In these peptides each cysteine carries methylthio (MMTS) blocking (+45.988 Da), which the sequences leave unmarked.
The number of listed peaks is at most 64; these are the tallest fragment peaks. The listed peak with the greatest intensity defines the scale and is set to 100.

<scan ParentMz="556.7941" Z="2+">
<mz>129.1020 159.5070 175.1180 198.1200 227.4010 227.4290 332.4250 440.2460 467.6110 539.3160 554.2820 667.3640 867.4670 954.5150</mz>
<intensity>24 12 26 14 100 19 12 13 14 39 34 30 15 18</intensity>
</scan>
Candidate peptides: {"ASSSLINHQR": 0.99}
PTMs: none; Formula: C45H77N17O16; Theoretical neutral mass: 1111.5734 Da; Precursor error: +0.2 ppm; Cleavages seen: 5 of 9; Protein: Zinc finger protein 616 (ZNF616, Q08AN1); Taxon: Homo sapiens; Residues the ladder does not order: A1-S2, S4-L5, N7-Q9
Peak annotations: 175.1180 = y1, 554.2820 = y4, 667.3640 = y5, 867.4670 = y7, 954.5150 = y8

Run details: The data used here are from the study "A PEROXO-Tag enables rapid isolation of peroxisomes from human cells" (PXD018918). Sample organism: Homo sapiens. The sample: strain: HEK293T; material: whole-cell lysate; extract: none (whole-cell digest); pool: Control-PEROXO and HA-PEROXO cells combined, high pH fractionated. Digested with trypsin. The instrument in this experiment was Q Exactive HF-X.